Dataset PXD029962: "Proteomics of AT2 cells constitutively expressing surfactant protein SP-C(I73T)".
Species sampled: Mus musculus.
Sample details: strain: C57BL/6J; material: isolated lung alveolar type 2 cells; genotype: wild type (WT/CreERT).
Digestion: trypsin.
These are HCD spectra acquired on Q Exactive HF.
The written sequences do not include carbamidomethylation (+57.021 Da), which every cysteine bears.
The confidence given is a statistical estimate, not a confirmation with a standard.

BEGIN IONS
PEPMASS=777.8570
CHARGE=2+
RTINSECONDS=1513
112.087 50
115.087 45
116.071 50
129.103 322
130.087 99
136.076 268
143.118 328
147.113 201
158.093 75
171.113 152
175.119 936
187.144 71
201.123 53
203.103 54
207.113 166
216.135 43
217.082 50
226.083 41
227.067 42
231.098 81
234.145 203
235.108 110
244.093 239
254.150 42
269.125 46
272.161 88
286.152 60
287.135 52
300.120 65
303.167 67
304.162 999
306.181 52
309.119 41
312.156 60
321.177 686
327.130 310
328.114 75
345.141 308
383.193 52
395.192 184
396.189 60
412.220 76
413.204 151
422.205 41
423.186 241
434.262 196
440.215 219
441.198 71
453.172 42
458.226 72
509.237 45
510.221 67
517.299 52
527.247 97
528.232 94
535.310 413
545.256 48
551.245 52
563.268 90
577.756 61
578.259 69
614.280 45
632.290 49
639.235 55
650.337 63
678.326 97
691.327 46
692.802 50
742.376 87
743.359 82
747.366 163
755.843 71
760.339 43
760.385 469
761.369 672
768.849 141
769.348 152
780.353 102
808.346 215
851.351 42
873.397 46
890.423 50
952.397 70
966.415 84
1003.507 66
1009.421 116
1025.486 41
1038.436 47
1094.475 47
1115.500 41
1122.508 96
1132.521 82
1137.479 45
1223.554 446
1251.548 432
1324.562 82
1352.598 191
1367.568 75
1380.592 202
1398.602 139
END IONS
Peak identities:
- 112.087: imm(R-NH3)
- 143.118: a2
- 158.093: y1-NH3
- 171.113: b2
- 175.119: y1
- 254.150: b3-H2O
- 272.161: b3
- 286.152: y2-H2O
- 287.135: y2-NH3
- 304.162: y2
- 395.192: a4
- 423.186: b4
- 551.245: b5
- 692.802: y12²⁺
- 747.366: y6
- 768.849: precursor-H2O²⁺
- 769.348: precursor-NH3²⁺
- 780.353: a8
- 808.346: b8
- 1115.500: y10-NH3
- 1122.508: b11
- 1132.521: y10
- 1223.554: a12
- 1251.548: b12
- 1352.598: a13
- 1367.568: y12-NH3
- 1380.592: b13
Proposed peptides: {"AVTEQGAELSNEER, carrying a sodium ion in place of a proton (+21.982 Da) at an undetermined site": 0.90}
From protein: 14-3-3 protein theta (Ywhaq, P68254) | Residues: 28-41 | Taxon: Mus musculus | Neutral mass: 1553.699 Da